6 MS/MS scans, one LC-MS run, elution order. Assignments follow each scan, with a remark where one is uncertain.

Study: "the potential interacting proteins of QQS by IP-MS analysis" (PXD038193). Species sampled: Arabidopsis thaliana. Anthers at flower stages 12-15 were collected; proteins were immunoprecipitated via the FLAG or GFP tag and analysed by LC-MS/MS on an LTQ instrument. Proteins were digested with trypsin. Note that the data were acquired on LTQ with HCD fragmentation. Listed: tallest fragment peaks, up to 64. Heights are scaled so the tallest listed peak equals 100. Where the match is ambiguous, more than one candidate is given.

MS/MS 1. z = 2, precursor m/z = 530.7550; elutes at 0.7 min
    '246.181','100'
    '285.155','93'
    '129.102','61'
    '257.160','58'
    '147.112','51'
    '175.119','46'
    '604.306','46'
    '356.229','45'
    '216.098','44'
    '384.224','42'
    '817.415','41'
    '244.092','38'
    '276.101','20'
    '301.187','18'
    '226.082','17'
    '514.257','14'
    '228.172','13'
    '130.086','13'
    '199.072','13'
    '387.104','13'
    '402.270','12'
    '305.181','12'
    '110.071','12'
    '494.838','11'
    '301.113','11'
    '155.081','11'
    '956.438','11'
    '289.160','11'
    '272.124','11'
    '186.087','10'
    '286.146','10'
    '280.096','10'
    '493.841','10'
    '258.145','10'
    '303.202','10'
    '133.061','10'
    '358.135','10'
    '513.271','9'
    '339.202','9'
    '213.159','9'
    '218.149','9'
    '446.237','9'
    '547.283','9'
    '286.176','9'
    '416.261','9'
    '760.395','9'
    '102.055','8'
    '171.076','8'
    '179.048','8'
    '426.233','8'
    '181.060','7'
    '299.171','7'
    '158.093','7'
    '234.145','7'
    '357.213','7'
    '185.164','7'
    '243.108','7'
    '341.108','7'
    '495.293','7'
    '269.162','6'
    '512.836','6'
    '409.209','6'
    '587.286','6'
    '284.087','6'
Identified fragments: 147.112 y1; 446.237 y4; 547.283 y5; 604.306 y6; 760.395 y8; 817.415 y9; 409.209 y9++; 244.092 b2; 301.113 b3; 358.135 b4; 129.102 y1-H2O; 130.086 y1-NH3; 257.160 y2-H2O; 258.145 y2-NH3; 226.082 b2-H2O; 284.087 b3-NH3; 341.108 b4-NH3; 216.098 a2; 102.055 imm(E)
Potential peptides:
1. NEGGVGTGNQK (secure)
Backbone bonds with an ion: 7 of 10; Measured neutral mass: 1059.495 Da

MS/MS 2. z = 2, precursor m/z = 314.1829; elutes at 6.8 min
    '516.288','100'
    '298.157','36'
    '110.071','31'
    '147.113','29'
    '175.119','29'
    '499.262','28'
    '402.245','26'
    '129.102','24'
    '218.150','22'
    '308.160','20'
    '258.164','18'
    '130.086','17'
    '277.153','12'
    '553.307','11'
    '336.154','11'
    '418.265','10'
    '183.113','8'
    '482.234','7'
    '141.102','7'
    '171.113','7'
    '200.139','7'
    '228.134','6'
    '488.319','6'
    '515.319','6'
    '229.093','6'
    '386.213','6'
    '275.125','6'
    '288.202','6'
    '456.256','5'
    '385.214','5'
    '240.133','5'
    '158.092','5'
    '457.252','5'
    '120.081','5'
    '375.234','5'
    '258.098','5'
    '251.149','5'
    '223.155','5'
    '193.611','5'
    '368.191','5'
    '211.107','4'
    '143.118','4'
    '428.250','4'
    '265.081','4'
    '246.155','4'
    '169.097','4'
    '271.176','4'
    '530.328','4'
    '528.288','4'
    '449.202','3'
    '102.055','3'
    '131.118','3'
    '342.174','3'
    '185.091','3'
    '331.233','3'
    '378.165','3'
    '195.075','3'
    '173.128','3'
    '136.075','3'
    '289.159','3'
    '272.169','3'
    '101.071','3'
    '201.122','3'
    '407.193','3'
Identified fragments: 175.119 y1; 289.159 y3; 386.213 y4; 193.611 y4++; 457.252 y5; 528.288 y6; 171.113 b2; 158.092 y1-NH3; 143.118 a2
Potential peptides:
1. VAAPGGR (probable)
Backbone bonds with an ion: 5 of 6; Measured neutral mass: 626.351 Da

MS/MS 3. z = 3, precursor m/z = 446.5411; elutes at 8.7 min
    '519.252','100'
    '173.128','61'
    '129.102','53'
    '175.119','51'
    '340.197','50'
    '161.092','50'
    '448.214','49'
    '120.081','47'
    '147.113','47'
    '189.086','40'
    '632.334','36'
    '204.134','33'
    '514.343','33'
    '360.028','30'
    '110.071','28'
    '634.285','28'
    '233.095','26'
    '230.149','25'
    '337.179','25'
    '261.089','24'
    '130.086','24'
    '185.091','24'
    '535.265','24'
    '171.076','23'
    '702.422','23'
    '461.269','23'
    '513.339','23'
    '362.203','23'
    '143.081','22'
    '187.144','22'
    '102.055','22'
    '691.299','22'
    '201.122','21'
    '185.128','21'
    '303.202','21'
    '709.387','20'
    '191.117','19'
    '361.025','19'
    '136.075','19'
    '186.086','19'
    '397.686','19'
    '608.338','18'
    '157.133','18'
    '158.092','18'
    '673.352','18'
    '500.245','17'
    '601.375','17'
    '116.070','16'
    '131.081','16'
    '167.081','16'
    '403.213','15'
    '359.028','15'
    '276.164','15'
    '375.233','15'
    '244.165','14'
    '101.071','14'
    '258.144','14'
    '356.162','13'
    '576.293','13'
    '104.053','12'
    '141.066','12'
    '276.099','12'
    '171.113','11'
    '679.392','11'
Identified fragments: 175.119 y1; 276.164 y2; 375.233 y3; 535.265 y4; 500.245 b4; 158.092 y1-NH3; 102.055 imm(E)
Potential peptides:
1. RLDDSSEC(+57.02)VTR (probable)
Backbone bonds with an ion: 5 of 10; Measured neutral mass: 1336.601 Da

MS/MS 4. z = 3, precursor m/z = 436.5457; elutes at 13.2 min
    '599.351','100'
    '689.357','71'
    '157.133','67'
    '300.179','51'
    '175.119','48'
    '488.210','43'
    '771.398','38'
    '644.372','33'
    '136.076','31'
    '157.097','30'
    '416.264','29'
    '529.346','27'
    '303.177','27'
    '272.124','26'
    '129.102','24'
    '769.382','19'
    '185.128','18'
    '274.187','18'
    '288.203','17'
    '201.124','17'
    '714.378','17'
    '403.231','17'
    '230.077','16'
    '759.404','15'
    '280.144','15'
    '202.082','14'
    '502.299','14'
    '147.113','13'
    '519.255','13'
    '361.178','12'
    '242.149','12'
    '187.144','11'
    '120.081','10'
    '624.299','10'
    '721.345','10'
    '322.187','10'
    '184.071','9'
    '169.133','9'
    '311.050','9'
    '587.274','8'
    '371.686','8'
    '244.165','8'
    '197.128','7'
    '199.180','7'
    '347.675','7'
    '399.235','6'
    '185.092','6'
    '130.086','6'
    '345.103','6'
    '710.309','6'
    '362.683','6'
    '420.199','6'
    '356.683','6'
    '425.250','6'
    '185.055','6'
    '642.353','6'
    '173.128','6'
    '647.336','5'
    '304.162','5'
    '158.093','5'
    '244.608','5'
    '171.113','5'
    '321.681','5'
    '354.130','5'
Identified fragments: 147.113 y1; 624.299 y5; 721.345 y6; 361.178 y6++; 488.210 b4; 244.608 b4++; 587.274 b5; 129.102 y1-H2O; 130.086 y1-NH3; 519.255 y4-H2O; 120.081 imm(F)
Potential peptides:
1. SREDVPSNFEK (probable)
Backbone bonds with an ion: 4 of 10; Measured neutral mass: 1306.615 Da
Probable co-eluting peptide: NDDIQLR [z=2] - 175.119 y1; 230.077 b2; 288.203 y2; 345.103 b3; 416.264 y3; 529.346 y4; 644.372 y5; 759.404 y6

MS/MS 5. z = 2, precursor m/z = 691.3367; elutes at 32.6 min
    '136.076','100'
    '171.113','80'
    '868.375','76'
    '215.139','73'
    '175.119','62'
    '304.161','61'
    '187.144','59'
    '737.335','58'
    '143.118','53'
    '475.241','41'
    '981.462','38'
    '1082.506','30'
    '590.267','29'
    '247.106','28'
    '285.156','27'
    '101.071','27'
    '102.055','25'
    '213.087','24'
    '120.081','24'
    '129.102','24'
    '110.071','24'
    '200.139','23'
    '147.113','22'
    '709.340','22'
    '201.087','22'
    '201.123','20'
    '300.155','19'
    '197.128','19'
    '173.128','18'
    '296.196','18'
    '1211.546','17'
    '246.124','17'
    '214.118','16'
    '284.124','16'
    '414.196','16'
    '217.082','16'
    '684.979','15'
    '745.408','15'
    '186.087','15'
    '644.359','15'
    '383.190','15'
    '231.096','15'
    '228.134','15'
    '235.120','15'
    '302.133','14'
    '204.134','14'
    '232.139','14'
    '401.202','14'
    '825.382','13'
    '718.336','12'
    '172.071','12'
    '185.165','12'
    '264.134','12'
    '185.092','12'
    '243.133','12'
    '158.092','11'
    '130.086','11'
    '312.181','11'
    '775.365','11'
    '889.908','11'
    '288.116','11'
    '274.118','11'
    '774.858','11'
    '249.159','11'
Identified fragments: 175.119 y1; 312.181 y2; 475.241 y3; 590.267 y4; 737.335 y5; 868.375 y6; 981.462 y7; 1082.506 y8; 1211.546 y9; 171.113 b2; 300.155 b3; 401.202 b4; 158.092 y1-NH3; 383.190 b4-H2O; 143.118 a2; 187.144 int. TL-CO; 197.128 int. TL-H2O; 201.087 int. AE; 213.087 int. ET-H2O; 215.139 int. TL; 231.096 int. ET; 284.124 int. AET-H2O; 302.133 int. AET; 102.055 imm(E); 110.071 imm(H); 120.081 imm(F); 136.076 imm(Y)
Potential peptides:
1. VAETLMFDYHR (probable)
Backbone bonds with an ion: 9 of 10; Measured neutral mass: 1380.659 Da

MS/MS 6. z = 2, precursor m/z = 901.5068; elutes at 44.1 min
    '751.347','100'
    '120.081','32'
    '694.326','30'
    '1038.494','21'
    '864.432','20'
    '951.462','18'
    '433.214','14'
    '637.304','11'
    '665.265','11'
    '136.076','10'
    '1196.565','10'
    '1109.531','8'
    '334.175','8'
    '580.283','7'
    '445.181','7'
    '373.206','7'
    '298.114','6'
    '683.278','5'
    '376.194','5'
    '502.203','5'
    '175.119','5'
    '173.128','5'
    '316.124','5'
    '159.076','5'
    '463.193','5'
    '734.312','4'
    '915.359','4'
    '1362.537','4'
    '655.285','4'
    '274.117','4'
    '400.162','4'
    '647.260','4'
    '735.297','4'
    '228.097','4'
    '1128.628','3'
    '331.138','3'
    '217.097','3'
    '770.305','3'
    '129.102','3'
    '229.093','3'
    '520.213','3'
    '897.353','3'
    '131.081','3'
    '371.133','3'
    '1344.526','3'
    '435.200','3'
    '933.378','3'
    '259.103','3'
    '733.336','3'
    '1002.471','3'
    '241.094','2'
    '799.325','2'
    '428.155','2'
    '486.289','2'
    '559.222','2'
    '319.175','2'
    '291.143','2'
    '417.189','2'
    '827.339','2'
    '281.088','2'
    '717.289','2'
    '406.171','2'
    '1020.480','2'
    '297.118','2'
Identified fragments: 373.206 y3; 486.289 y4; 1128.628 y12; 334.175 b3; 129.102 y1-H2O; 136.076 imm(Y)
Potential peptides:
1. VAYVLQGSGTAGIVLPEK (uncertain)
Measured neutral mass: 1800.999 Da